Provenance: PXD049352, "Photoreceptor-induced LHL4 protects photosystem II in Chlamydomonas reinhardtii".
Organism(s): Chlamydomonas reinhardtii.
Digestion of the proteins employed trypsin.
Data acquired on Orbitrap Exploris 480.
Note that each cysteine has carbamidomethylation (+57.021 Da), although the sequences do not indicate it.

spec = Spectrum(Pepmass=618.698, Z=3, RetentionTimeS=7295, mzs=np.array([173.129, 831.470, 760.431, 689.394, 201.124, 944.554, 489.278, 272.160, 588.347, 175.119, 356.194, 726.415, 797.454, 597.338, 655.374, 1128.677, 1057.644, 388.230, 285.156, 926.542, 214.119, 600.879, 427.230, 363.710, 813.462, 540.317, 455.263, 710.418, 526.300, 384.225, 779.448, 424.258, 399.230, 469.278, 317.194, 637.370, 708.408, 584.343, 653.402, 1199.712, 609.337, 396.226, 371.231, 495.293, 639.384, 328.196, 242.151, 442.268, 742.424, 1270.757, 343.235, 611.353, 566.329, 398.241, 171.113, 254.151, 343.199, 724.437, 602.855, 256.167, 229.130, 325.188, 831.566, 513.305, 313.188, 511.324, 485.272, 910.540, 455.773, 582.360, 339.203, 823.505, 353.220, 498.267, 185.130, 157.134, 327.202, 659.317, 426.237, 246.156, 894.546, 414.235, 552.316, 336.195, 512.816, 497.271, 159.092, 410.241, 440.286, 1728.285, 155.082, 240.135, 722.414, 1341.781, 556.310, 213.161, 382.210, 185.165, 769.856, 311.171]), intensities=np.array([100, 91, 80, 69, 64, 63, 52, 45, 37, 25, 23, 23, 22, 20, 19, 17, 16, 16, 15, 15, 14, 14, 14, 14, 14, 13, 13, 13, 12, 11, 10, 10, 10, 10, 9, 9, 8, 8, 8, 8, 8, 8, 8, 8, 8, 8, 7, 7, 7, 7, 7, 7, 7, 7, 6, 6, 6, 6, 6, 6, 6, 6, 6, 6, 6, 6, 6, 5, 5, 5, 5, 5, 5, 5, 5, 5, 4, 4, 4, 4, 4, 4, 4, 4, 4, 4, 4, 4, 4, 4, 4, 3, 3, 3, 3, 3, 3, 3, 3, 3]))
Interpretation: TVAVAAAAAAILAATVTAAAR, 99%
Formula: C81H144N24O25
Explained intensity: 73%
Cleavages seen: 19 of 20
Protein match: Rieske domain-containing protein (CHLRE_06g305650v5, A0A2K3DR97)
Location: 663-683
Species: Chlamydomonas reinhardtii
Fragment ions: 157.134 AI-CO internal; 171.113 VA internal; 173.129 a2; 175.119 y1; 185.130 AI internal; 201.124 b2; 214.119 AAA internal; 229.130 y2-NH3; 242.151 AVA internal; 246.156 y2; 254.151 b3-H2O; 256.167 AAI internal; 272.160 b3; 285.156 AAAA internal; 313.188 AVAA internal; 317.194 y3; 327.202 AAAI internal; 336.195 y7-H2O²⁺; 343.199 AATV internal; 343.235 a4; 353.220 b4-H2O; 371.231 b4; 388.230 y4; 424.258 b5-H2O; 442.268 b5; 489.278 y5; 495.293 b6-H2O; 513.305 b6; 566.329 b7-H2O; 584.343 b7; 588.347 y6; 637.370 b8-H2O; 655.374 b8; 689.394 y7; 708.408 b9-H2O; 726.415 b9; 760.431 y8; 779.448 b10-H2O; 797.454 b10; 813.462 y9-H2O; 831.470 y9; 910.540 b11; 926.542 y10-H2O; 944.554 y10; 1057.644 y11; 1128.677 y12; 1199.712 y13; 1270.757 y14; 1341.781 y15